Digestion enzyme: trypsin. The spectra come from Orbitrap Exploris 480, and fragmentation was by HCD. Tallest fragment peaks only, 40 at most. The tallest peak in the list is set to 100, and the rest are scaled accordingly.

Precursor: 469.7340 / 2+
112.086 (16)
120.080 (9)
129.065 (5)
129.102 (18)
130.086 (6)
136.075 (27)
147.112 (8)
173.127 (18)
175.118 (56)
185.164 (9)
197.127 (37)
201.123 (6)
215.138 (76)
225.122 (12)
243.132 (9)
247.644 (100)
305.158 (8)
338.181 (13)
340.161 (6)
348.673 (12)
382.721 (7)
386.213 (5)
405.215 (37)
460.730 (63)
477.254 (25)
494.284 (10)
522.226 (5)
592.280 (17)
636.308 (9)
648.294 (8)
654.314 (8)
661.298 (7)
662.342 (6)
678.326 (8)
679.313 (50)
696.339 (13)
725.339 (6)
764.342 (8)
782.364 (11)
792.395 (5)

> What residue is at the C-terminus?
The residue is arginine (R).

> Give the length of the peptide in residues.
Number of residues: 7.

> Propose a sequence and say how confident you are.
1. ELSDRYR [0.99]

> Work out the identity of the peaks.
{"R-NH3 immonium": 112.086, "Y immonium": 136.075, "internal LS-CO": 173.127, "y1": 175.118, "internal LS": 201.123, "a2": 215.138, "b2-H2O": 225.122, "b2": 243.132, "y4 2+": 305.158, "y2": 338.181, "y5-NH3 2+": 340.161, "y5 2+": 348.673, "y6 2+": 405.215, "precursor-H2O 2+": 460.730, "y3-NH3": 477.254, "y3": 494.284, "internal SDRY": 522.226, "y4-NH3": 592.280, "y5-H2O": 678.326, "y5-NH3": 679.313, "y5": 696.339, "y6-NH3": 792.395}

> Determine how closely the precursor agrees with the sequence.
That is an error of -8.8 ppm, since the calculated m/z is 469.7381.

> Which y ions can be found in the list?
y1, y2, y3, y4, y5 and y6.